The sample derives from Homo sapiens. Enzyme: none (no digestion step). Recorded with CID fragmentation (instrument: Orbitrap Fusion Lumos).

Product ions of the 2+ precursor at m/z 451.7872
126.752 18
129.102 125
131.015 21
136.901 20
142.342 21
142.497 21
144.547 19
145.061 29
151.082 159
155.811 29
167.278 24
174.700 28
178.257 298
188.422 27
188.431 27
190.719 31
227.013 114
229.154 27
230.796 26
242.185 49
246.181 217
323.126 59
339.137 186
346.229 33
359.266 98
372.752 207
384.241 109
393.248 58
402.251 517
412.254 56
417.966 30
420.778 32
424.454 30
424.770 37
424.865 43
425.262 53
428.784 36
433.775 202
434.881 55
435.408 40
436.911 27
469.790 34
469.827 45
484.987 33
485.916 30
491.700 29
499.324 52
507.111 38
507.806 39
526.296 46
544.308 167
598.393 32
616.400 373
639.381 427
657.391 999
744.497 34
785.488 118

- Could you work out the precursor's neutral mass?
  It is 901.560 Da, since (m/z − 1.00728) × 2 gives that value.

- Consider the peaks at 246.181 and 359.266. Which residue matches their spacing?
  A difference of 113.085 is observed; it matches leucine or isoleucine (L/I), residue mass 113.084.

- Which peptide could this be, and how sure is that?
  1) GTKGTVIKV, confident

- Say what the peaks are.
  y2-NH3+ at 229.15; internal IK at 242.19; y2+ at 246.18; y3+ at 359.27; y7++ at 372.75; b8-H2O++ at 384.24; b8++ at 393.25; b6-H2O+ at 526.30; b6+ at 544.31; y6-H2O+ at 598.39; y6+ at 616.40; b7-H2O+ at 639.38; b7+ at 657.39; y7+ at 744.50; b8+ at 785.49